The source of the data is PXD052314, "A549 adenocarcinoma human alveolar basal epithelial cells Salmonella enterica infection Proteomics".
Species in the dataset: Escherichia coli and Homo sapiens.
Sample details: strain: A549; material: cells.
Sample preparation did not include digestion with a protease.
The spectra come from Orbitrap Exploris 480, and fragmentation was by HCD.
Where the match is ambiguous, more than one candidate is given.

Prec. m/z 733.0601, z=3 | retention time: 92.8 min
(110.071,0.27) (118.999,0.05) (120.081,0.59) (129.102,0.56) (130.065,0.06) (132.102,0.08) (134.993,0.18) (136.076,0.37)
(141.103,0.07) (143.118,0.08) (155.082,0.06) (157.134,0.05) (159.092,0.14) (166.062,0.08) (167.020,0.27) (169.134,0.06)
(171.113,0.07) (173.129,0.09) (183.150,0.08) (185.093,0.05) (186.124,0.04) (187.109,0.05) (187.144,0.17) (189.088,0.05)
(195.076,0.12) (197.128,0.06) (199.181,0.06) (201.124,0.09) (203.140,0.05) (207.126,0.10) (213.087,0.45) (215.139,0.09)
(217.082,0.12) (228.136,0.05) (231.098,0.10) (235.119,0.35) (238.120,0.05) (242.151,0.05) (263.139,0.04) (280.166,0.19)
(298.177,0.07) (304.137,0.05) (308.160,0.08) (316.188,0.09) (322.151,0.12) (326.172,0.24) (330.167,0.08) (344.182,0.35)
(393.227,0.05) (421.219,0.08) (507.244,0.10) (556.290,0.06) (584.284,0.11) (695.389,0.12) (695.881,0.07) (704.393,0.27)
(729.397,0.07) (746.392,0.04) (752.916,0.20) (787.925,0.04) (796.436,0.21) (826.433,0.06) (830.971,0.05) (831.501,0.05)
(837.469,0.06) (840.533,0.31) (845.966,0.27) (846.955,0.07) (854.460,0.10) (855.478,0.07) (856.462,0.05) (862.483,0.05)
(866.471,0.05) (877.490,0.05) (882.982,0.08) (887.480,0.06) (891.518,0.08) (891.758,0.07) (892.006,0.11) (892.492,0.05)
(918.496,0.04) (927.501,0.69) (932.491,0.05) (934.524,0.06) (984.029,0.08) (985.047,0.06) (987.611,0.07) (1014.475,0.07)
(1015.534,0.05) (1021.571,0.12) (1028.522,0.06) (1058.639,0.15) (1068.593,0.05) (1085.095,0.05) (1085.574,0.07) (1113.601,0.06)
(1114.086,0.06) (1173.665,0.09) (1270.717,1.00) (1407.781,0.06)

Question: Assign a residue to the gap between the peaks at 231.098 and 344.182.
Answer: Gap of 113.084 observed, consistent with residue mass 113.084 for leucine or isoleucine (L/I).

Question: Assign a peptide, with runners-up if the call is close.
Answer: {"(+42.01)-STLYVSPHPDAFPSLRALIA": "confident, 99%"}

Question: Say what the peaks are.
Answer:
mz,ion
1270.717,y12
927.501,y17^2
120.081,imm. F
213.087,b2-H2O
136.076,imm. Y
344.182,b3
235.119,internal PH
840.533,y8
845.966,y16^2
704.393,y13^2
110.071,imm. H
326.172,b3-H2O
796.436,y15^2
752.916,y14^2
280.166,internal PSL-H2O
187.144,internal TL-CO
1058.639,y10
695.389,y13-H2O^2
322.151,internal SPH
231.098,b2
207.126,internal PH-CO
507.244,b4
1173.665,y11
316.188,a3
201.124,internal SL
215.139,internal TL
173.129,internal SL-CO
421.219,internal VSPH
298.177,internal PSL
695.881,y13-NH3^2
987.611,y9
1407.781,y13
197.128,internal TL-H2O
185.093,internal SP
203.140,y2
187.109,internal VS
918.496,y17-H2O^2
263.139,internal YV
787.925,y15-NH3^2

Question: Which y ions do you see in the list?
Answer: y2, y8, y9, y10, y11, y12, y13, y14, y15, y16 and y17.

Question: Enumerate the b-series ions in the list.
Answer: b2, b3 and b4.

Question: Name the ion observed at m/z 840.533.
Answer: mz=840.533; ion=y8; description=the last 8 residues (PSLRALIA), charge 1+